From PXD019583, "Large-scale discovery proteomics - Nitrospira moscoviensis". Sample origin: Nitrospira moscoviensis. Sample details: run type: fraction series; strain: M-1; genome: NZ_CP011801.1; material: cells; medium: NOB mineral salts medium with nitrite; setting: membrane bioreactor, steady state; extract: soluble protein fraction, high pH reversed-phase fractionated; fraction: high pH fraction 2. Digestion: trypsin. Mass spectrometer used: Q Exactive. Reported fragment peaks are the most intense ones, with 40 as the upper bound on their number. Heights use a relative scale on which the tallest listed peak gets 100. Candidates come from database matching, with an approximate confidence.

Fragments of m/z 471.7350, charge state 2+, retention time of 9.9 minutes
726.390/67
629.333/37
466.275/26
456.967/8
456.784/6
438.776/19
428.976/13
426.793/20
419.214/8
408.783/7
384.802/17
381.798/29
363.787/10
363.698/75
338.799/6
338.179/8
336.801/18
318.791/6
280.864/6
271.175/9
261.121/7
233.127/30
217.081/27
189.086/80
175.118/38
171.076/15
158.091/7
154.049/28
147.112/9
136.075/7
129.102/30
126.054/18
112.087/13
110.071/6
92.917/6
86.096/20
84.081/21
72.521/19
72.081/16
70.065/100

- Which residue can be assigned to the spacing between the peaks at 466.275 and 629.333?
  Taking the difference yields 163.058, in agreement with tyrosine (Y), residue mass 163.063.

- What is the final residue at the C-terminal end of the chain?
  Arginine, symbol R.

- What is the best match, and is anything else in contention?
  SEPYKYR 98%

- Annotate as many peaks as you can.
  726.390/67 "y5"
629.333/37 "y4"
466.275/26 "y3"
456.967/8 "?"
456.784/6 "?"
438.776/19 "?"
428.976/13 "?"
426.793/20 "?"
419.214/8 "y6-18^2"
408.783/7 "?"
384.802/17 "?"
381.798/29 "?"
363.787/10 "?"
363.698/75 "y5^2"
338.799/6 "?"
338.179/8 "y2"
336.801/18 "?"
318.791/6 "?"
280.864/6 "?"
271.175/9 "?"
261.121/7 "PY internal"
233.127/30 "PY-28 internal"
217.081/27 "b2"
189.086/80 "a2"
175.118/38 "y1"
171.076/15 "?"
158.091/7 "y1-17"
154.049/28 "?"
147.112/9 "?"
136.075/7 "immonium Y"
129.102/30 "?"
126.054/18 "?"
112.087/13 "immonium R-17"
110.071/6 "?"
92.917/6 "?"
86.096/20 "?"
84.081/21 "immonium K-17"
72.521/19 "?"
72.081/16 "?"
70.065/100 "immonium P"

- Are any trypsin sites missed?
  1; cleavage was missed after K5.

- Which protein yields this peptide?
  Plastocyanin-like domain-containing protein (NITMOv2_3660, A0A0K2GHG0), residues 1456 to 1462 (shared; other genes: 1).

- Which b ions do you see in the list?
  b2.

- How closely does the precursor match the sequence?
  Taking 471.7376 as the calculated m/z, the error equals -5.5 ppm.